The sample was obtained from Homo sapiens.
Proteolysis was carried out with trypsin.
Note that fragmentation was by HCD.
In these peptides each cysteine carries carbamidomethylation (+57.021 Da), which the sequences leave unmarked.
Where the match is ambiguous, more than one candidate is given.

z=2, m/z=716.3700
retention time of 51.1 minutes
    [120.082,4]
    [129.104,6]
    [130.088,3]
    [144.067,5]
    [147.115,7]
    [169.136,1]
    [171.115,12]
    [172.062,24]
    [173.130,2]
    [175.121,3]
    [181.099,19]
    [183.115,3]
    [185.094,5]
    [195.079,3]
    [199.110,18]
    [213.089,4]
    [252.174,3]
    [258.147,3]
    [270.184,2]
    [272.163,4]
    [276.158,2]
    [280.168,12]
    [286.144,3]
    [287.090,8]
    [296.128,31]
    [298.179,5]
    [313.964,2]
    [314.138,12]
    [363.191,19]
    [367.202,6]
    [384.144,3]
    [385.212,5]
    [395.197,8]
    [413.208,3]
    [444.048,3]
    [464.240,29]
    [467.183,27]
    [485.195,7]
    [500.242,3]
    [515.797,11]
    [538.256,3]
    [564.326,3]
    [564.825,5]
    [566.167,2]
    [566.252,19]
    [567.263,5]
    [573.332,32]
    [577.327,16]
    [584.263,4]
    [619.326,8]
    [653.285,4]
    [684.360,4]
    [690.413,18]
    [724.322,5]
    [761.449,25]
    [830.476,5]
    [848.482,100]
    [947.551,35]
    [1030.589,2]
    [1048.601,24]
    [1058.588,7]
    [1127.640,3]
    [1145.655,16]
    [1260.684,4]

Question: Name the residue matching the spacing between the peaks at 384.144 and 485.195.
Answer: The interval measures 101.051 and matches threonine (T), residue mass 101.048.

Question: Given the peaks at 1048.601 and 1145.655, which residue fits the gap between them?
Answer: The residue matching the gap of 97.054 is proline (P), residue mass 97.053.

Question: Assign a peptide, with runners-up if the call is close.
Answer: (+42.01)-EDPTVSALLTSEK, confident, 99%

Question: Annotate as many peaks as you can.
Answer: 848.482 y8; 947.551 y9; 573.332 y11++; 296.128 internal DPT-H2O; 464.240 y4; 467.183 b4-H2O; 761.449 y7; 172.062 b1; 1048.601 y10; 181.099 internal PT-H2O; 363.191 y3; 566.252 b5-H2O; 199.110 internal PT; 690.413 y6; 1145.655 y11; 577.327 y5; 280.168 internal PTV-H2O; 171.115 internal PT-CO; 314.138 internal DPT; 515.797 y10-H2O++; 287.090 b2; 147.115 y1; 485.195 b4; 129.104 y1-H2O; 185.094 internal DP-CO; 144.067 a1; 830.476 y8-H2O; 298.179 internal PTV; 724.322 b7-H2O; 385.212 internal PTVS; 584.263 b5; 272.163 internal SAL; 213.089 internal DP; 653.285 b6-H2O; 1260.684 y12; 258.147 y2-H2O; 384.144 b3; 564.326 y11-H2O++; 130.088 y1-NH3; 413.208 internal DPTV; 1127.640 y11-H2O; 1030.589 y10-H2O; 276.158 y2

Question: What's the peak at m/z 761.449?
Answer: The annotation at m/z 761.449 is y7, which stands for the last 7 residues (ALLTSEK), charge 1+.

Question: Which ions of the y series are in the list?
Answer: y1, y2, y3, y4, y5, y6, y7, y8, y9, y10, y11 and y12.

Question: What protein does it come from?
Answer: Glutathione S-transferase omega-1 (GSTO1, P78417), residues 208 to 220.

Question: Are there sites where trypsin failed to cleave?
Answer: None were missed.